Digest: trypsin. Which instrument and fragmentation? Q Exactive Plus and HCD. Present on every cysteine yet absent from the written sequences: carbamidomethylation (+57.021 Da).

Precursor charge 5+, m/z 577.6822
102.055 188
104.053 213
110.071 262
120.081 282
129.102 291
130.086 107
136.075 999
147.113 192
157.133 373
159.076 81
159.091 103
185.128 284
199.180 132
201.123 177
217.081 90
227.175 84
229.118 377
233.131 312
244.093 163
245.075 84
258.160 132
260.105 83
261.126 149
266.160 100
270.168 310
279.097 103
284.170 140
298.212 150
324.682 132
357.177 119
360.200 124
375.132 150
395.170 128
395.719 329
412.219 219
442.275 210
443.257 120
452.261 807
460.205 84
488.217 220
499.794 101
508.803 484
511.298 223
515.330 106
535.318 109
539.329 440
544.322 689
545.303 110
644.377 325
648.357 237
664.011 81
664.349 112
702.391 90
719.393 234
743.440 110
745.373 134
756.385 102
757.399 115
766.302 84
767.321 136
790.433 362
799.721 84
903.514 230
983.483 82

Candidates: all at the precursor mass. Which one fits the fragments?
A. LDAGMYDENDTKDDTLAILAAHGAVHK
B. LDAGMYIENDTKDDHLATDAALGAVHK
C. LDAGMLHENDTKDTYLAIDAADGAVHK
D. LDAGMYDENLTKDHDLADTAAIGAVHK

LDAGMYDENDTKDDTLAILAAHGAVHK (A). For the b and y ions, the match counts are 20 for A, 8 for B, 7 for C and 10 for D.

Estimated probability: 0.99
Fragment annotation: 102.06 (E immonium); 104.05 (M immonium); 110.07 (H immonium); 129.10 (y1-H2O); 130.09 (y1-NH3); 136.08 (Y immonium); 147.11 (y1); 157.13 (int LA-CO); 185.13 (int LA); 199.18 (int IL-CO); 201.12 (a2); 217.08 (int DT); 227.18 (int IL); 229.12 (b2); 244.09 (int EN); 245.08 (int DE); 260.11 (int AGM); 266.16 (y2-H2O); 279.10 (int YD); 284.17 (y2); 298.21 (int LAI); 324.68 (y6^2); 357.18 (b4); 360.20 (y7^2); 375.13 (int DAGM); 395.72 (y8^2); 452.26 (y9^2); 460.21 (int DTKD); 488.22 (b5); 508.80 (y10^2); 511.30 (y5); 544.32 (y11^2); 648.36 (y6); 664.01 (y19^3); 664.35 (y19^3 isotope); 719.39 (y7); 745.37 (y21^3); 766.30 (b7); 790.43 (y8); 799.72 (y22^3); 903.51 (y9)